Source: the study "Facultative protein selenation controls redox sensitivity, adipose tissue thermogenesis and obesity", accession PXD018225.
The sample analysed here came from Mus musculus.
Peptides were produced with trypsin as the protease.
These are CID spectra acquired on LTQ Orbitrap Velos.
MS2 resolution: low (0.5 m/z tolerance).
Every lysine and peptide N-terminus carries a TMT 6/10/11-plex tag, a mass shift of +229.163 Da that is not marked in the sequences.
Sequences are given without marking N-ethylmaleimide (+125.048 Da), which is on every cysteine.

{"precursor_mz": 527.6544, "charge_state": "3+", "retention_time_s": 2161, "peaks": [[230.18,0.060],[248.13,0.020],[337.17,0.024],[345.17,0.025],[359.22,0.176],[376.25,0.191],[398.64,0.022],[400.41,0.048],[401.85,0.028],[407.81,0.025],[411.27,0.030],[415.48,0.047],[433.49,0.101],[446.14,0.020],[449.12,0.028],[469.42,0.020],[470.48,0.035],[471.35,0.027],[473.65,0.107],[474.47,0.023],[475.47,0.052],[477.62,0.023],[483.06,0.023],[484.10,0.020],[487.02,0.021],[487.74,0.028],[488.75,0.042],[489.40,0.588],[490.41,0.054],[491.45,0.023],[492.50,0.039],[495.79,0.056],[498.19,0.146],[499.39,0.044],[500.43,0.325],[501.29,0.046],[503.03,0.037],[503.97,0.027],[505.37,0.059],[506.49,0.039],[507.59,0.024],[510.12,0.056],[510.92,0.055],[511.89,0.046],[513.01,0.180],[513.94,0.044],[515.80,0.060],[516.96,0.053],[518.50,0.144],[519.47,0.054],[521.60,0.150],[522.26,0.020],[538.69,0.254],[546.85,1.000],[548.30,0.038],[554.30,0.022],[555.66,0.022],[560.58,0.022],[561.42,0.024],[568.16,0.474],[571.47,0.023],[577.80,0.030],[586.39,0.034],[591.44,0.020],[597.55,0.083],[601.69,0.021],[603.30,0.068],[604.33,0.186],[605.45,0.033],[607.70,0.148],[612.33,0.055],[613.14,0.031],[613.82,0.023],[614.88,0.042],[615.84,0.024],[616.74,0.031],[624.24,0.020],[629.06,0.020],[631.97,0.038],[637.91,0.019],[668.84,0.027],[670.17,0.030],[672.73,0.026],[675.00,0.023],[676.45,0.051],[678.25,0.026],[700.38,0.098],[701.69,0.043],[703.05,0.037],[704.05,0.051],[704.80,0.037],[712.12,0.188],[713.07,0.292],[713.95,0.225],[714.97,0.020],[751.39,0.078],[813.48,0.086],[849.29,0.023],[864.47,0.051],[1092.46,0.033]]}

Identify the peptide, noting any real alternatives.
TRTELFDLK
Confidence in the match: 0.99

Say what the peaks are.
* 359.22 = b4^2+ or y1-NH3
* 376.25 = y1
* 489.40 = y2 or b6^2+
* 521.60 = precursor-H2O^3+
* 538.69 = y7-H2O^2+ or b7-NH3^2+
* 546.85 = b7^2+
* 604.33 = y3
* 605.45 = y3 iso1
* 700.38 = b4-NH3
* 751.39 = y4
* 813.48 = b5-NH3
* 864.47 = y5
* 1092.46 = b7

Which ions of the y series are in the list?
y1, y3, y4 and y5.

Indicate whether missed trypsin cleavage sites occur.
1 skipped, after R2.